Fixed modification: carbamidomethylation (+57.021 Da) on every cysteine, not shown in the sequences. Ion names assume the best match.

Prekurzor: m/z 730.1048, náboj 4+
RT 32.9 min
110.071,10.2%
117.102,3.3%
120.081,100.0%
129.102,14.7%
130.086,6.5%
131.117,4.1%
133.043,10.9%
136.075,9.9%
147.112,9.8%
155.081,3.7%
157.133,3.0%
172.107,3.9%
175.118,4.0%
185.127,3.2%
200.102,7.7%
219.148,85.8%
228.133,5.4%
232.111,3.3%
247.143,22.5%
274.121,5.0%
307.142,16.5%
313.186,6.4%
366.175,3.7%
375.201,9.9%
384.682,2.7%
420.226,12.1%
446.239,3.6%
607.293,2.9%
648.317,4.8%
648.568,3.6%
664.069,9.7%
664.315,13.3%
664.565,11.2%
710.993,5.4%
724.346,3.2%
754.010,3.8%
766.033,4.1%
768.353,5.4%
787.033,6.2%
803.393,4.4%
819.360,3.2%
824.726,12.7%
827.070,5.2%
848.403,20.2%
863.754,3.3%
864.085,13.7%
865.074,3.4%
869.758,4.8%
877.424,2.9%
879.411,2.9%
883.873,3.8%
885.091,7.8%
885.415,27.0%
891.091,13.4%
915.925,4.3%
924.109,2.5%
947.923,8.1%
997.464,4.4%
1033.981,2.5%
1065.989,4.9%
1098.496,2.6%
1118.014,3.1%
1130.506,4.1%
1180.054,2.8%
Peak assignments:
147.112,y1
307.142,y2
420.226,y3
819.360,y14^2
883.873,y15^2
947.923,y16^2
997.464,y17^2
1065.989,y18^2
710.993,y18^3
1130.506,y19^2
754.010,y19^3
1180.054,y20^2
787.033,y20^3
824.726,y21^3
848.403,y22^3
891.091,y23^3
924.109,y24^3
247.143,b2
375.201,b3
446.239,b4
129.102,y1-H2O
130.086,y1-NH3
915.925,y16-CH4SO^2
1033.981,y18-CH4SO^2
219.148,a2
155.081,internal GP
157.133,internal AL-CO
172.107,internal QA-CO
185.127,internal AL
200.102,internal QA
228.133,internal VQ
274.121,internal IC
313.186,internal QAL
366.175,internal VEH
110.071,imm. H
120.081,imm. F
133.043,imm. C(cam)
Top hit: FVQALVEHVKEECDRLGPGM(+15.99)ADICK (prob. 0.99)
Mods: oxidation on M20
Backbone bonds with an ion: 14 of 24
Species: Homo sapiens

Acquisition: This sample is of Homo sapiens origin. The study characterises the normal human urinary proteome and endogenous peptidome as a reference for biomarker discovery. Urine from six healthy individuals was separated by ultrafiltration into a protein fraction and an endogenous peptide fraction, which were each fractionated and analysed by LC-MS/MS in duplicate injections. The sample: material: urine; clinical group: healthy; extract: protein fraction (ultrafiltration retentate, digested); fraction: fraction 7-9; method: LC-MS/MS, Q Exactive. Which fragmentation method? HCD.